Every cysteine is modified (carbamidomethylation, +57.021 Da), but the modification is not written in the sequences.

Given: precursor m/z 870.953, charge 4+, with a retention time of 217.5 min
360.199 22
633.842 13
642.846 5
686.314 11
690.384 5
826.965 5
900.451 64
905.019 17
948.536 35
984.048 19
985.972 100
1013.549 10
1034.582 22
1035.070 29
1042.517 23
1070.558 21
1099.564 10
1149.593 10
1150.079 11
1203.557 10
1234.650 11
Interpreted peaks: y3 360.199, y6 686.314, y12 1203.557, y19++ 985.972, y20++ 1042.517, y22++ 1149.593, y24++ 1234.650, b10 900.451, b11 1013.549, b12 1070.558, b14++ 642.846, b14-H2O++ 633.842, b15-H2O++ 690.384
ID: RISAAAADSGIGLTLLPVLYSHAGFGGQAPNDGQR
Confidence: fairly confident, 90%
Not ruled out: nothing close
Molecular formula: C152H242N46O48
Matched intensity: 68%
Bonds covered: 10 of 34
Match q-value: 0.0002
Residues whose order the peaks leave open: R1-G10, P17-A23, G24-A29, P30-D32, G33-R35

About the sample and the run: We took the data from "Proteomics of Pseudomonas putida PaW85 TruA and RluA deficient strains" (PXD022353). Organism: Pseudomonas putida KT2440. Recorded for this sample: strain: PaW85 (KT2440 isogenic); material: whole cells; genotype: wild type; medium: M9 glucose + casamino acids; time: mid-log phase. The peptides come from proteins digested with trypsin. Data were collected on LTQ Orbitrap XL.